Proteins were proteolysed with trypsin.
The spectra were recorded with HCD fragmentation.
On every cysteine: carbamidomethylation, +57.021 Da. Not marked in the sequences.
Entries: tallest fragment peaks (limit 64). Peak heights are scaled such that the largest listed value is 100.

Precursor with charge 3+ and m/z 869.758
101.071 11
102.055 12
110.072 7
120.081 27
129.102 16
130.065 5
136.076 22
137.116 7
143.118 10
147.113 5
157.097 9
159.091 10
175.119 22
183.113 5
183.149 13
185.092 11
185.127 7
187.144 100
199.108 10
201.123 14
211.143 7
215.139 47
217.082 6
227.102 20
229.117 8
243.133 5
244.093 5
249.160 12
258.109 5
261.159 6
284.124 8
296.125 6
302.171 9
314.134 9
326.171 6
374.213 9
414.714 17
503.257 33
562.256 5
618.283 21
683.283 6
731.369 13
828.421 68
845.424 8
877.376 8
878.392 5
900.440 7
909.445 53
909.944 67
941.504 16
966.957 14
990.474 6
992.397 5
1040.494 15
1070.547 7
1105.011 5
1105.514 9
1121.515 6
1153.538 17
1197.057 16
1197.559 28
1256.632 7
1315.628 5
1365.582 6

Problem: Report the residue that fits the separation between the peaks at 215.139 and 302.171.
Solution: For a gap of 87.032, the match is serine (S), with residue mass 87.032.

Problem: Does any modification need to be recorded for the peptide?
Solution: Yes. Modification(s): deamidation on N7.

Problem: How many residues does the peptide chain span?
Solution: 21 amino acid residues.

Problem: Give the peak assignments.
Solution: 175.119 -> y1 +R; 374.213 -> y3 +AQ; 503.257 -> y4 +E; 618.283 -> y5 +D; 731.369 -> y6 +L; 828.421 -> y7 +P; 414.714 -> y7^2; 941.504 -> y8 +L; 1070.547 -> y9 +E; 1256.632 -> y10 +W; 909.445 -> y14^2; 966.957 -> y15^2 +N[+0.9840]; 1040.494 -> y16^2 +F; 1105.011 -> y17^2 +E; 1153.538 -> y18^2 +P; 1197.057 -> y19^2 +S; 215.139 -> b2 +TL; 302.171 -> b3 +S; 900.440 -> y14-18^2; 187.144 -> a2; 157.097 -> SP-28 internal; 183.113 -> LS-18 internal; 183.149 -> LP-28 internal; 185.092 -> SP internal; 199.108 -> PE-28 internal; 201.123 -> LS internal; 211.143 -> LP internal; 227.102 -> PE internal; 229.117 -> LD internal; 243.133 -> EL internal; 296.125 -> SPE-18 internal; 314.134 -> SPE internal; 326.171 -> PLD internal; 101.071 -> Imm-Q; 102.055 -> Imm-E; 120.081 -> Imm-F; 159.091 -> Imm-W; 909.944 -> y14^2 iso1; 1105.514 -> y17^2 iso1; 1197.559 -> y19^2 iso1

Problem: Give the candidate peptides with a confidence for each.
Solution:
* TLSPEFN[+0.9840]ERFEWELPLDEAQR (confident)

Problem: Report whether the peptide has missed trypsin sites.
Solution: 1, located after R9.

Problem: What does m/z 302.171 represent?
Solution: The peak at m/z 302.171 is the ion b3, which here means the first 3 residues (TLS), charge 1+.

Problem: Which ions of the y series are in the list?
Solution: y1, y3, y4, y5, y6, y7, y8, y9, y10, y14, y15, y16, y17, y18 and y19.